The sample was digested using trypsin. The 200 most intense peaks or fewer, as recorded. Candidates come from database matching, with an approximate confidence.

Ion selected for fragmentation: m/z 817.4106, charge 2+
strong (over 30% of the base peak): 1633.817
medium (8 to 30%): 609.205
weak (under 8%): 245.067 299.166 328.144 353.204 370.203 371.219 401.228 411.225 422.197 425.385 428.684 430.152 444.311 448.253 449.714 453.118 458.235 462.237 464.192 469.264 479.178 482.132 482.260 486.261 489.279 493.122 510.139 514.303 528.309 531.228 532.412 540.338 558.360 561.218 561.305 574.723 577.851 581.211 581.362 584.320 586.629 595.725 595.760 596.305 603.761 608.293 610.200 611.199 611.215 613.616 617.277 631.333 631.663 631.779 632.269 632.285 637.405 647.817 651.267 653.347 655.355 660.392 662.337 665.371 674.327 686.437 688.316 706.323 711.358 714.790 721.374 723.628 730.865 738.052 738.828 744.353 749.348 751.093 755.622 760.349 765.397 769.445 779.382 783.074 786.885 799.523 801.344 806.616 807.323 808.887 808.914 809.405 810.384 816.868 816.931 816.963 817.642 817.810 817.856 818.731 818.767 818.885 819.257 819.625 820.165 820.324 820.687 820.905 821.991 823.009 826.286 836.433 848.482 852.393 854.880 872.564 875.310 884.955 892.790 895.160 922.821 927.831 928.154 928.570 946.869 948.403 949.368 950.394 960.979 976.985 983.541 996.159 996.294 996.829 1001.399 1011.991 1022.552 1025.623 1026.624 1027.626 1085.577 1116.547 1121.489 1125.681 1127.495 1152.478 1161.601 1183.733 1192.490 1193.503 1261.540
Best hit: C[Pyro-carbamidomethyl]DGHGVPEILEAILK, 0.35; else none of these, 0.65
Fragment ions: 444.311 = y4 | 453.118 = b4 | 510.139 = b5 | 581.211 = a6 | 595.760 = b11²⁺ | 609.205 = b6 | 686.437 = y6 | 744.353 = b14²⁺ | 799.523 = y7 | 808.914 = p-NH3²⁺ | 928.570 = y8 | 948.403 = b9 | 1025.623 = y9 | 1026.624 = y9 13C | 1027.626 = y9 13C2 | 1261.540 = b12 | 1633.817 = p